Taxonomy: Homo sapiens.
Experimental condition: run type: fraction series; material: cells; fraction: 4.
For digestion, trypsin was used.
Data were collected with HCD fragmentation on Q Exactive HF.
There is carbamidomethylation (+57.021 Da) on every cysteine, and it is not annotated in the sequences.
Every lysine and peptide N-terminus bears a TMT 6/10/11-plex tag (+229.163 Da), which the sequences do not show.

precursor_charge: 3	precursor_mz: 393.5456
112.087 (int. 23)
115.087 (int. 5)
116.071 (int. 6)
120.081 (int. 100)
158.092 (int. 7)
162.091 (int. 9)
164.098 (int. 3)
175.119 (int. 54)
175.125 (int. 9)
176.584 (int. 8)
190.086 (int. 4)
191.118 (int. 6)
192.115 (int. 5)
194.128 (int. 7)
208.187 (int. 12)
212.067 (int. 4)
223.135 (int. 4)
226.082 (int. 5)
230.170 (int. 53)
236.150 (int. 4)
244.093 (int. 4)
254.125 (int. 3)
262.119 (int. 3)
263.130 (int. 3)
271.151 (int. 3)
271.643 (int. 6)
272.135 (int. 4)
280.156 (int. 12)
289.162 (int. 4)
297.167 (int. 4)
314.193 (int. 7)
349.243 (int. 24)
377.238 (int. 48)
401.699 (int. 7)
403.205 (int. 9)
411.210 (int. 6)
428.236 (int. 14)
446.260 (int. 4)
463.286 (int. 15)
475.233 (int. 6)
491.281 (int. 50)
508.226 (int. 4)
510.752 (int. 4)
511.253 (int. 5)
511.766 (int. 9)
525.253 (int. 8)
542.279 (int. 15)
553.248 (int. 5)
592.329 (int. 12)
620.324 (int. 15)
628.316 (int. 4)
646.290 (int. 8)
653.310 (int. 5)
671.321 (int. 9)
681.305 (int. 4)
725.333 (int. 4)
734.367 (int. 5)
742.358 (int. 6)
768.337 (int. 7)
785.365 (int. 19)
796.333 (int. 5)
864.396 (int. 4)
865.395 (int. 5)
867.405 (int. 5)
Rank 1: FNENNRR (98%)
Molecular formula: C46[13C]4H80N17[15N]O15
Mass error: -0.5 ppm
Share of listed intensity explained: 70%
Bond coverage: 5 of 6
Peak identities: {"112.09": "immonium R-NH3", "120.08": "immonium F", "158.09": "y1-NH3", "175.12": "y1", "223.14": "y3++", "226.08": "internal NE-H2O", "230.17": "tag ion", "244.09": "internal NE", "271.15": "internal NR", "271.64": "y4-NH3++", "280.16": "y4++", "314.19": "y2-NH3", "349.24": "a1", "377.24": "b1", "401.70": "y6++", "428.24": "y3-NH3", "463.29": "a2", "491.28": "b2", "542.28": "y4-NH3", "592.33": "a3", "620.32": "b3", "671.32": "y5-NH3", "734.37": "b4", "785.37": "y6-NH3"}